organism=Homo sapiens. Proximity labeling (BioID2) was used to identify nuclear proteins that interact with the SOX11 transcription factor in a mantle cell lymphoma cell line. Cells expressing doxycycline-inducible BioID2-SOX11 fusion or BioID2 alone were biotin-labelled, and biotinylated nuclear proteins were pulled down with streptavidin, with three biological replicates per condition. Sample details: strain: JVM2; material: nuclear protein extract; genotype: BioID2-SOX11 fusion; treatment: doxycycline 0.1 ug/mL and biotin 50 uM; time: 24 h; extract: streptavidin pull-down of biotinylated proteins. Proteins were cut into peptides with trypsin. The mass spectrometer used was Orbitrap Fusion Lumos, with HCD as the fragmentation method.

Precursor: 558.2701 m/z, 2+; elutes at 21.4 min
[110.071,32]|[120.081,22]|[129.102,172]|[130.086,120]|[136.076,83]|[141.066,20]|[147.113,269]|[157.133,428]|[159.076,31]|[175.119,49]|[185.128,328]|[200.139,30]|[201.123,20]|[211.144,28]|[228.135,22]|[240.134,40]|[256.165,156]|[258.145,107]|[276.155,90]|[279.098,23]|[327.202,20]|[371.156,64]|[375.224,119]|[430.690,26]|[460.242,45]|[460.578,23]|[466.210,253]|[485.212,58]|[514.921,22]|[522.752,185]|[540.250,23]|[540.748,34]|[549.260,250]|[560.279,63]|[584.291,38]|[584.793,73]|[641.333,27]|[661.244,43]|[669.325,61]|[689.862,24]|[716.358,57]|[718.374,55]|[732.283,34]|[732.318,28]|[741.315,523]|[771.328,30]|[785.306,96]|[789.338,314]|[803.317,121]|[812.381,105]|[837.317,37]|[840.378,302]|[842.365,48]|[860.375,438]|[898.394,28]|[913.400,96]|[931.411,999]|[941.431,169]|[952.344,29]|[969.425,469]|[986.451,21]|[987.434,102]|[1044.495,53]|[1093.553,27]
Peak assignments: 129.102 = y1-H2O; 130.086 = y1-NH3; 136.076 = immonium Y; 147.113 = y1; 157.133 = a2; 185.128 = b2; 256.165 = b3; 258.145 = y2-H2O; 276.155 = y2; 327.202 = b4; 375.224 = y3; 430.690 = y8^2; 466.210 = y9^2; 522.752 = y10^2; 549.260 = p-H2O^2; 732.318 = y6; 741.315 = b8; 771.328 = y7-H2O; 789.338 = y7; 840.378 = b9; 842.365 = y8-H2O; 860.375 = y8; 913.400 = y9-H2O; 931.411 = y9; 941.431 = a10; 969.425 = b10; 1044.495 = y10
Potential peptides:
1. ALAAGGYDVEK, carrying a sodium ion in place of a proton (+21.982 Da) at an undetermined site, probability 90%
From protein: Histone H1.5 (H1-5, P16401) | Organism: Homo sapiens